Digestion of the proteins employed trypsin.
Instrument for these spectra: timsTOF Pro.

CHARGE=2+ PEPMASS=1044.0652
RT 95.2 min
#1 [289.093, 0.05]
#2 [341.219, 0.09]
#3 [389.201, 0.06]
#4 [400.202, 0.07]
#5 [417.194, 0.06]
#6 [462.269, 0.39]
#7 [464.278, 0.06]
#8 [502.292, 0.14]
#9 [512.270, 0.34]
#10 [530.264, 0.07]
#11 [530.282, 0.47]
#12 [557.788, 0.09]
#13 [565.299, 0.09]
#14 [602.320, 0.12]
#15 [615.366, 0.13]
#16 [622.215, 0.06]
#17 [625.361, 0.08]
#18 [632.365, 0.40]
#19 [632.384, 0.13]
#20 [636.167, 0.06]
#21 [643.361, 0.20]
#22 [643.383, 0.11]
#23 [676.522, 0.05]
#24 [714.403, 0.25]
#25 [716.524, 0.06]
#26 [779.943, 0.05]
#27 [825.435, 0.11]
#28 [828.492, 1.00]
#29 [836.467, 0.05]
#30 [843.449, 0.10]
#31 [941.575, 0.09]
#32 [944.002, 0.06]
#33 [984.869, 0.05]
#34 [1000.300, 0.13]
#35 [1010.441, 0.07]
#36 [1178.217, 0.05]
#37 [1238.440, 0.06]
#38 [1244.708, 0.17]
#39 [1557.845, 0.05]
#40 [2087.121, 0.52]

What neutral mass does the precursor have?
Result 2086.116 Da; calc: (m/z − 1.00728) × 2.

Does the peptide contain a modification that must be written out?
Yes, the peptide carries deamidation on N9.

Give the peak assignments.
y4 at 462.269; y6 at 632.365; y8 at 828.492; y9 at 941.575; y12 at 1244.708; y15 at 1557.845; y18^2 at 944.002; b4 at 417.194; b5 at 530.282; b6 at 643.361; b7 at 714.403; b8 at 843.449; b5-H2O at 512.270; b6-H2O at 625.361; b8-H2O at 825.435; a4 at 389.201; a6 at 615.366; prec at 2087.121

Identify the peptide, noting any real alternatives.
SLSEILAEN[Deamidated]STLPVGISSIR
Match confidence: 0.95
Next best: none in contention

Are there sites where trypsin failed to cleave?
No site was missed.